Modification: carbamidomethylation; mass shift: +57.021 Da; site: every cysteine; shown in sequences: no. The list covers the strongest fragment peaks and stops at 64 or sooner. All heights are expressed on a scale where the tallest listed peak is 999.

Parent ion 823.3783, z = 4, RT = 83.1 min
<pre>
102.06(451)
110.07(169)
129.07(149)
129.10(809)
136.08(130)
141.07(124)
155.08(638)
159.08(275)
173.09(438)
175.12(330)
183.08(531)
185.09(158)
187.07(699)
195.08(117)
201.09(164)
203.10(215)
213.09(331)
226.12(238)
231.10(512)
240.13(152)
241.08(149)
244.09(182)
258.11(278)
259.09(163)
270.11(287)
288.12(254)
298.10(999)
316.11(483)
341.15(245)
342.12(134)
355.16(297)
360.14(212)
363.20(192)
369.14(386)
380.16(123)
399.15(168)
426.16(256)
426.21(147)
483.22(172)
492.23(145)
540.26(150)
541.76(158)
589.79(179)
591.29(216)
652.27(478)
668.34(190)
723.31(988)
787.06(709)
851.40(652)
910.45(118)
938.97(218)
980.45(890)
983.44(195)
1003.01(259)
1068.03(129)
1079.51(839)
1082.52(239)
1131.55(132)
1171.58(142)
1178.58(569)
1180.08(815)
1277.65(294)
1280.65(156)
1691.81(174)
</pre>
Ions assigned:
mz,ion
175.12,y1 +R
363.20,y3 +ST
492.23,y4 +E
652.27,y5 +C
723.31,y6 +A
851.40,y7 +K
980.45,y8 +E
1079.51,y9 +V
540.26,y9(2+)
1178.58,y10 +V
589.79,y10(2+)
1277.65,y11 +V
1691.81,y15
910.45,y16(2+) +K
938.97,y17(2+) +G
1003.01,y19(2+) +GA
1131.55,y22(2+) +GAE
1180.08,y23(2+) +P
787.06,y23(3+)
201.09,b2 +EA
316.11,b3 +D
1171.58,y23-17(2+)
183.08,b2-18
298.10,b3-18
369.14,b4-18
426.16,b5-18
102.06,a1
173.09,a2
288.12,a3
129.07,internal-AG
155.08,internal-PG
159.08,internal-AD-28
187.07,internal-AD
203.10,internal-ET-28
213.09,internal-ET-18
226.12,internal-PGA
231.10,internal-ET
241.08,internal-EE-18
244.09,internal-DAG
258.11,internal-ADA
259.09,internal-EE
355.16,internal-EPGA
360.14,internal-ETE
483.22,internal-PGAEGA
Matches:
1) EADAGETEEPGAEGAGKGEEVVVVEKACESTR: very high
Modified residues: only the fixed ones; Elemental formula: C133H216N38O57S; Precursor error: -1.6 ppm; Share of listed intensity explained: 81%; Protein: Apolipoprotein B receptor (APOBR, Q0VD83); Protein positions: 230-261; Precursor neutral mass: 3289.484 Da; Order not fixed by the main ion series: E1-A2, A4-E9, G11-E13, G14-A15, G18-V21, S30-T31

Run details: Material from Homo sapiens was analysed. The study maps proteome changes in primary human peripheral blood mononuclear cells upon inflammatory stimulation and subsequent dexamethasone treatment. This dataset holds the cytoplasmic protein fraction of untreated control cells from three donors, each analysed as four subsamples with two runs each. The sample: material: peripheral blood mononuclear cells; treatment: untreated control; extract: cytoplasmic proteins; method: LC-MS/MS, Q Exactive. Proteolysis: trypsin. The experiment used HCD for fragmentation.